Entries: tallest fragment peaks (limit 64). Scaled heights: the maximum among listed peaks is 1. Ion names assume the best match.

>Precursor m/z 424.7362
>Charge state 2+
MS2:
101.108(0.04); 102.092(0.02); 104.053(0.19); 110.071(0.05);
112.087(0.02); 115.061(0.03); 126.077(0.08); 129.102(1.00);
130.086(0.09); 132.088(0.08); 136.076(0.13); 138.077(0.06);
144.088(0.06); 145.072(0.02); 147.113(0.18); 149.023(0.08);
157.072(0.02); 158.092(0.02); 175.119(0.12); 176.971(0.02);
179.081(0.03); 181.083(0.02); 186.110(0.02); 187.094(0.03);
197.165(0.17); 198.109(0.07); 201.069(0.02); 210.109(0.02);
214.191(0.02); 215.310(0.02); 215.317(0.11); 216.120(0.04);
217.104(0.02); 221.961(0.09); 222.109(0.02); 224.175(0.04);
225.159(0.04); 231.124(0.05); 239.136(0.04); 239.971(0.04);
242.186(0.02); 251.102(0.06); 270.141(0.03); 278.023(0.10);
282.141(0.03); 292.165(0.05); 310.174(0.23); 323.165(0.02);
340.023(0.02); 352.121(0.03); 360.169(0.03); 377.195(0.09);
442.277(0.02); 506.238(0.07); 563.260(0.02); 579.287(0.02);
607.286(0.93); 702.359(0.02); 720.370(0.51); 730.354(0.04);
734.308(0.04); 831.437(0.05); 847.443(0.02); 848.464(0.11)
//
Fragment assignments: 175.119 is y1+ +R, 377.195 is y3+ +AM, 506.238 is y4+ +E, 607.286 is y5+ +T, 720.370 is y6+ +I, 242.186 is b2+ +KI, 158.092 is y1-NH3+, 360.169 is y3-NH3+, 702.359 is y6-H2O+, 224.175 is b2-H2O+, 225.159 is b2-NH3+, 101.108 is a1+, 214.191 is a2+, 848.464 is precursor+, 104.053 is Imm-M, 112.087 is Imm-R-NH3
Sequence: KITEAMR (prob. 99%)
Modifications: none
Elemental formula: C35H65N11O11S
Theoretical neutral mass: 847.4586 Da
Error: -0.9 ppm
Explained intensity: 39%
From protein: ATP synthase gamma chain (atpG, P17253)
Protein's organism: Synechocystis sp.
Precursor neutral mass: 847.458 Da

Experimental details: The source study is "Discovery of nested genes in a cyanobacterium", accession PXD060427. The specimen is from Synechocystis sp. PCC 6803. Sample conditions: strain: PCC 6803 wild type; material: cells; genotype: wild type carrying rhamnose-inducible FLAG-tagged protein plasmid; medium: CD medium, high-density cultivation; time: 24 h after rhamnose induction; extract: anti-FLAG co-immunoprecipitation eluate. The peptides result from digestion with trypsin. The measurements were made on Q Exactive HF. Fragments with a clear isotope pattern were recalculated as singly charged ions.